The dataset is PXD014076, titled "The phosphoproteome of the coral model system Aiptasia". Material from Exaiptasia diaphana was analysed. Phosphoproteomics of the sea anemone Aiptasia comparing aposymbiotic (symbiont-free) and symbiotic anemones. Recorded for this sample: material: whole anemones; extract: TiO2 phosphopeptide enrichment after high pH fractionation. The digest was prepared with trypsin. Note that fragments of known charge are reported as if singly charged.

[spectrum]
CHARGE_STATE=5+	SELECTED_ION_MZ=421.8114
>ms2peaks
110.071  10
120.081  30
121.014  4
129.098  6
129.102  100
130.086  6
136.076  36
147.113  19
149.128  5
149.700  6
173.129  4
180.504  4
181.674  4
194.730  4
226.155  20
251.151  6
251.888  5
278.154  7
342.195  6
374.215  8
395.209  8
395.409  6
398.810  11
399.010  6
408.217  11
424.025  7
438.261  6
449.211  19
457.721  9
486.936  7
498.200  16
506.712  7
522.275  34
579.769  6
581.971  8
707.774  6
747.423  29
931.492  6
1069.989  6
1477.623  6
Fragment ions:
  147.113 y(1)
  278.154 y(2)
  522.275 y(4)
  747.423 y(6)
  374.215 y(6)(2+)
  438.261 y(7)(2+)
  486.936 y(12)(3+)
  506.712 b(8)(2+)
  129.102 y(1)-H2O
  130.086 y(1)-NH3
  457.721 b(8)-H3PO4(2+)
  498.200 b(8)-NH3(2+)
  226.155 int. KP
  251.151 int. HL
  110.071 imm H
  120.081 imm F
  136.076 imm Y
Candidate: KYSTS(ph)HLDAFKPKPFMK - 0.35; alternatively KYS(ph)TSHLDAFKPKPFMK - 0.25; alternatively KY(ph)STSHLDAFKPKPFMK - 0.15; alternatively KYST(ph)SHLDAFKPKPFMK - 0.15
These differ only in where the modification sits.
Observed mass: 2104.021 Da